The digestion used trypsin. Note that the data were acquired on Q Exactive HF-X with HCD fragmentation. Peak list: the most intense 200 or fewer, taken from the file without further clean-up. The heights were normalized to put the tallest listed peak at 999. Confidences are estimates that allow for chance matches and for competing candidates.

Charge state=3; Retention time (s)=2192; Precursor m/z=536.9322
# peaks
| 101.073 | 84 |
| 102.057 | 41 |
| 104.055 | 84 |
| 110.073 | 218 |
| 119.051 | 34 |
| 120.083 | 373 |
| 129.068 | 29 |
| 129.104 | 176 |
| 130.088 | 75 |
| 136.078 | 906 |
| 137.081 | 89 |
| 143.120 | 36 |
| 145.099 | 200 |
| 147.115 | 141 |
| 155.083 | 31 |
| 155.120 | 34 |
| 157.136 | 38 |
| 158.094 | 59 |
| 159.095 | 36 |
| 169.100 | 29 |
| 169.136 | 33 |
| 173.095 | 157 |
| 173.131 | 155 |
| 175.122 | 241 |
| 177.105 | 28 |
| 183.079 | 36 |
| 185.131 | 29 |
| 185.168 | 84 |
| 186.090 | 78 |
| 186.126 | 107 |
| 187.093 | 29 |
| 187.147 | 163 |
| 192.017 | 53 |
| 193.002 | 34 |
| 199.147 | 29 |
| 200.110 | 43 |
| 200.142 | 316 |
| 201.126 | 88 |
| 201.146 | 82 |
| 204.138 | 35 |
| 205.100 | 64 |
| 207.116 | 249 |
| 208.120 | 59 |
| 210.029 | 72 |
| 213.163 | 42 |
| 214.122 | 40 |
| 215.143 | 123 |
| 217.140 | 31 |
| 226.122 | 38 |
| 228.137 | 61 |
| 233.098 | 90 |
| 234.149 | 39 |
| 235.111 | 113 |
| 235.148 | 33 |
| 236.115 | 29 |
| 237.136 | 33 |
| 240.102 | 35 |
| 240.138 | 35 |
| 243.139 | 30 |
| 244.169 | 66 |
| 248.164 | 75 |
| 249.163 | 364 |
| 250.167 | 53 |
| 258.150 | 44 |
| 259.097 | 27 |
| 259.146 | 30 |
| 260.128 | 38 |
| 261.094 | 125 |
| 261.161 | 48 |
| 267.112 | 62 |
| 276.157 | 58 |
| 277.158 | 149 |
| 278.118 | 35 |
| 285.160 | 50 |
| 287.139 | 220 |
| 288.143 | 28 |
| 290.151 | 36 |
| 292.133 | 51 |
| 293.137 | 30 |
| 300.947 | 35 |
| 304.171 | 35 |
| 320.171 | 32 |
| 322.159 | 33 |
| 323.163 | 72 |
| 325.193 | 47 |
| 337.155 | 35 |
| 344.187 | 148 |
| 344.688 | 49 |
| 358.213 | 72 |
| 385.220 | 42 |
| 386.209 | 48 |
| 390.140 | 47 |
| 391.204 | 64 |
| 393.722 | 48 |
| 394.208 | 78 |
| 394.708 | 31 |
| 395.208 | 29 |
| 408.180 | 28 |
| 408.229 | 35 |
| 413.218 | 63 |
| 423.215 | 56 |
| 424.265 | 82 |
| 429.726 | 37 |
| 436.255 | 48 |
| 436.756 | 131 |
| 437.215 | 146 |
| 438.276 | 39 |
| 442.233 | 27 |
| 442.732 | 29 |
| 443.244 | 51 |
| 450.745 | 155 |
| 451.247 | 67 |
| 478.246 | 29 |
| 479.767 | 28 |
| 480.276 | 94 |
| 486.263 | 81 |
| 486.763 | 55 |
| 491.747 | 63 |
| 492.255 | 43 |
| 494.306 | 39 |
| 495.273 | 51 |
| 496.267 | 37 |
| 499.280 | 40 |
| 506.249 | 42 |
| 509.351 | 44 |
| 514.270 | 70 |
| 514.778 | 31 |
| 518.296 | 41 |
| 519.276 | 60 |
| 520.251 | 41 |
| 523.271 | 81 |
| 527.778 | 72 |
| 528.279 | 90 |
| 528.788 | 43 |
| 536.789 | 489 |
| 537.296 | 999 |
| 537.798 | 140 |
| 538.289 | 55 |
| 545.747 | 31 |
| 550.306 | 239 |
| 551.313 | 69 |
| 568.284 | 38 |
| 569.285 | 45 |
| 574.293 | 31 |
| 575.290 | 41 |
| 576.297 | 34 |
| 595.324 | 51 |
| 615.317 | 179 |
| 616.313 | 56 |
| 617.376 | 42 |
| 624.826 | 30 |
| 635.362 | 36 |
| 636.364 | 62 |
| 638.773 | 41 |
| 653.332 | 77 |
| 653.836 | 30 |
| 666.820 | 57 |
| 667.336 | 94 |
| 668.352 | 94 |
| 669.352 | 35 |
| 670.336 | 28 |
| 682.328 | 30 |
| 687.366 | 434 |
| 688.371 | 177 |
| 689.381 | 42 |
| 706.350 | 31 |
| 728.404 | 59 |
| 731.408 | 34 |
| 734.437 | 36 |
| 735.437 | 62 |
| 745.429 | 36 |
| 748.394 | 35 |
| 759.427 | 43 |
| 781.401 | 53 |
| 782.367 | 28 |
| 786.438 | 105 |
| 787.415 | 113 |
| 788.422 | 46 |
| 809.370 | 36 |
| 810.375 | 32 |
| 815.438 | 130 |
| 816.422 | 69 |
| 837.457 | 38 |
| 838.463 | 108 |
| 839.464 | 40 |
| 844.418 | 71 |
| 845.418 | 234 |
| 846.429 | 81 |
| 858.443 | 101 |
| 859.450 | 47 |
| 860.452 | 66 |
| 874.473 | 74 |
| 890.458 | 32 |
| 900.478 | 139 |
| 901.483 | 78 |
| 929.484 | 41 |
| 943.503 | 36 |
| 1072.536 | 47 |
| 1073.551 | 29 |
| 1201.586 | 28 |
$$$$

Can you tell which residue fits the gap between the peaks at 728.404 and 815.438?
The difference is 87.034, which corresponds to serine (S), residue mass 87.032.

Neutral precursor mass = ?
Take the m/z, subtract 1.00728, multiply what remains by 3, and you get 1607.775 Da.

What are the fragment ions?
y1 (147.115) | y2 (276.157) | y3 (413.218) | y3++ (207.116) | y4 (514.270) | y5 (615.317) | y6 (728.404) | y7 (815.438) | y7++ (408.229) | y8 (943.503) | y9 (1072.536) | y10 (1201.586) | y11++ (666.820) | b2 (277.158) | y1-H2O (129.104) | y1-NH3 (130.088) | y2-H2O (258.150) | y3-H2O (395.208) | y4-H2O (496.267) | y9-H2O++ (527.778) | b2-H2O (259.146) | a2 (249.163) | internal MEE (390.140) | imm Q (101.073) | imm E (102.057) | imm M (104.055) | imm H (110.073) | imm Y (136.078) | imm Y isotope (137.081) | a2 isotope (250.167) | y9-H2O++ isotope (528.279)

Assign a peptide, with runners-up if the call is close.
YLMEEQSITTHEK
Match confidence: secure
Further peaks fit a co-eluting peptide: TANVHIFDR (2+, m/z 536.79): b2 (173.095) | y1 (175.122) | b3 (287.139) | y2 (290.151) | b4 (386.209) | b5 (523.271) | y4 (550.306) | y5 (687.366) | y6 (786.438) | y7 (900.478)